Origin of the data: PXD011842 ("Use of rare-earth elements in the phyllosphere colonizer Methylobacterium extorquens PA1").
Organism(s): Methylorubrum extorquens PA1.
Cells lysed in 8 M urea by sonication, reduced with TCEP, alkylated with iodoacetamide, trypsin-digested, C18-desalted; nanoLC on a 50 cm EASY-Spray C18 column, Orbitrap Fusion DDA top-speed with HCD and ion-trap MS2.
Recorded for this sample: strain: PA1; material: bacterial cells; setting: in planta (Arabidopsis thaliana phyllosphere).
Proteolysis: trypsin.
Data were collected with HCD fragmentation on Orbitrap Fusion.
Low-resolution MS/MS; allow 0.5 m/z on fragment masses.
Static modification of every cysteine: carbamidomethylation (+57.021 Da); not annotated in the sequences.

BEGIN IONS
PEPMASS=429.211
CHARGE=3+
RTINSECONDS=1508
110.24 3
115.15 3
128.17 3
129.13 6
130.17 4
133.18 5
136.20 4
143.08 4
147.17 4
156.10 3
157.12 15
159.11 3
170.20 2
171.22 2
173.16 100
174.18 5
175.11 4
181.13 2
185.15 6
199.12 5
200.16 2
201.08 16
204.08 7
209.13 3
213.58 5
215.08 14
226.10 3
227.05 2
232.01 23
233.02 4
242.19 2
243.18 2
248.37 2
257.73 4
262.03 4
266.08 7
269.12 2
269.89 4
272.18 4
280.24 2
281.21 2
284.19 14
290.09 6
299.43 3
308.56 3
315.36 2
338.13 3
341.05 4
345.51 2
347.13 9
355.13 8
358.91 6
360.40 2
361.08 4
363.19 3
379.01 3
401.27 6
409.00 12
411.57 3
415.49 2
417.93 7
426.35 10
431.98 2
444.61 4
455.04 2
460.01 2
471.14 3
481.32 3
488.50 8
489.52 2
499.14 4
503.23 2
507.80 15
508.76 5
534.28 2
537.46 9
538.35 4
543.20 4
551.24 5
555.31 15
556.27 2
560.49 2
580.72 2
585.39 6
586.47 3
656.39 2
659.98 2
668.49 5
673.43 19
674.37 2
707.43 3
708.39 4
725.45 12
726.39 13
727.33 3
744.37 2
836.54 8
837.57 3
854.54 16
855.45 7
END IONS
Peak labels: 147.17 y1 +K; 284.19 y2 +H; 355.13 y3 +A; 426.35 y4 +A; 555.31 y5 +E; 725.45 y7 +GI; 854.54 y8 +E; 507.80 y9^2+ +C; 201.08 b2 +SL; 272.18 b3 +A; 173.16 a2; 556.27 y5 isotope; 855.45 y8 isotope
Likeliest peptide: SLACEGIEAAHK
Estimated confidence: 0.99
Modified residues: only the fixed ones
Theoretical neutral mass: 1284.6132 Da
Intensity explained: 36%
Protein: Universal stress protein (BK022_10360, A0A1S1P5Z4)
Residues: 217-228
Order taken from the database: S1-L2, G6-I7